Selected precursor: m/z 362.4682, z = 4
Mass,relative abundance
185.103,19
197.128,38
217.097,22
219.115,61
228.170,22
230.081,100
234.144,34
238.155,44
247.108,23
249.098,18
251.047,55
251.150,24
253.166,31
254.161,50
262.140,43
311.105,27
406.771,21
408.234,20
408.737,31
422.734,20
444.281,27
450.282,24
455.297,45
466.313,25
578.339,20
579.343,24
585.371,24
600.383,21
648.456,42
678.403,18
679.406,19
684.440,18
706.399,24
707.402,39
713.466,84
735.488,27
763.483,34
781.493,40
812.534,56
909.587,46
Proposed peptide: YM(+15.99)VKPVIRPLSK (almost certain, 99%)
PTMs: oxidation on M2
Elemental formula: C67H115N17O16S
Calculated mass: 1445.8428 Da
Precursor mass error: +0.6 ppm
Explained intensity: 30%
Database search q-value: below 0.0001
Protein's organism: Chlorobaculum tepidum
Neutral mass: 1445.844 Da
Stretches of unproven order: Y1-M2, V3-K4, P9-L10, S11-K12
Explained peaks:
- y2, 234.14
- y4, 444.28
- y5, 600.38
- y6, 713.47
- y7, 812.53
- y7²⁺, 406.77
- y8, 909.59
- y8²⁺, 455.30
- b2, 311.11
- b2-CH4SO, 247.11
- internal-PVIR, 466.31

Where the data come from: The biological source of the sample is Chlorobaculum tepidum TLS. Sample details: material: whole cell lysate; time: 20 hours post incubation. Protein cleavage by trypsin. The method of fragmentation was HCD.